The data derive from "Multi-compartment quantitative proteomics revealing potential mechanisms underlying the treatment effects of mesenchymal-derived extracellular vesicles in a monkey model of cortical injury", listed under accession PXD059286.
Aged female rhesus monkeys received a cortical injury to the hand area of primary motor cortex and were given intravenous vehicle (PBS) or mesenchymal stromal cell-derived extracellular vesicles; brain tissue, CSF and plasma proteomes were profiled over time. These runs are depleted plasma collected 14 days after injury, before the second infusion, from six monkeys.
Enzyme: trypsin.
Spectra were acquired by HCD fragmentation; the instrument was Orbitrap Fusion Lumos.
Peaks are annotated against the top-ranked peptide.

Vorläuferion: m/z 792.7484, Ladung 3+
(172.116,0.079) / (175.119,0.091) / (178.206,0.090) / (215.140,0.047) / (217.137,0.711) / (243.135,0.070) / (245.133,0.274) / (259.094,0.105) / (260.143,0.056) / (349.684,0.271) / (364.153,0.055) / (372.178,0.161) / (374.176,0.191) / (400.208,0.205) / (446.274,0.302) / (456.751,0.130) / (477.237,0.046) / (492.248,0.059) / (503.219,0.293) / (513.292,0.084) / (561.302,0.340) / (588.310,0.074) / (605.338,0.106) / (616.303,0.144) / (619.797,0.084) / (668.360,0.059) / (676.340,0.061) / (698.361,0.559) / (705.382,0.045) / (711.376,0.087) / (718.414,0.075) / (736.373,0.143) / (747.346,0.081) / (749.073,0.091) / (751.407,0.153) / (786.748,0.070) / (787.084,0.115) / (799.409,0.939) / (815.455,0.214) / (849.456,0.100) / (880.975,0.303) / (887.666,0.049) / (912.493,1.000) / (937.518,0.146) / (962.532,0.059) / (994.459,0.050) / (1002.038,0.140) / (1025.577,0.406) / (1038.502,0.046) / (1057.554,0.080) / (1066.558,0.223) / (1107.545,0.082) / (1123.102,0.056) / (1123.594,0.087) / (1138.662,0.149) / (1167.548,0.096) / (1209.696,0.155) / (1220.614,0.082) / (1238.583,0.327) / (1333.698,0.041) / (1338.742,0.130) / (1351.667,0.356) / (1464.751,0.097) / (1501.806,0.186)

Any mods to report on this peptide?
No reportable modification.

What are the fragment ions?
- y1, 175.119
- y4, 446.274
- y5, 561.302
- y6, 698.361
- y6 2+, 349.684
- y7, 799.409
- y7 2+, 400.208
- y8, 912.493
- y8 2+, 456.751
- y9, 1025.577
- y9 2+, 513.292
- y10, 1138.662
- y11, 1209.696
- y12, 1338.742
- y13, 1501.806
- y13 2+, 751.407
- y14 2+, 815.455
- y15 2+, 880.975
- y16 2+, 937.518
- y17 2+, 1002.038
- y17 3+, 668.360
- y18 2+, 1066.558
- y18 3+, 711.376
- y19 2+, 1123.102
- y19 3+, 749.073
- b2, 245.133
- b3, 374.176
- b4, 503.219
- b5, 616.303
- b6, 747.346
- b8, 1038.502
- b9, 1167.548
- b10, 1238.583
- b10 2+, 619.797
- b11, 1351.667
- b11 2+, 676.340
- b12, 1464.751
- y18-H2O 2+, 1057.554
- a2, 217.137
- a5, 588.310
- prec-H2O 3+, 786.748
- int. LT, 215.140
- int. LE, 243.135
- int. EE, 259.094
- int. MK, 260.143
- int. YEA, 364.153
- int. LEE, 372.178
- int. YEAL, 477.237
- int. KYEA, 492.248
- prec-H2O 3+ 13C, 787.084
- y19 2+ 13C, 1123.594

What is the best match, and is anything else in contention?
MLEEIMKYEALILTHDASIR (99%)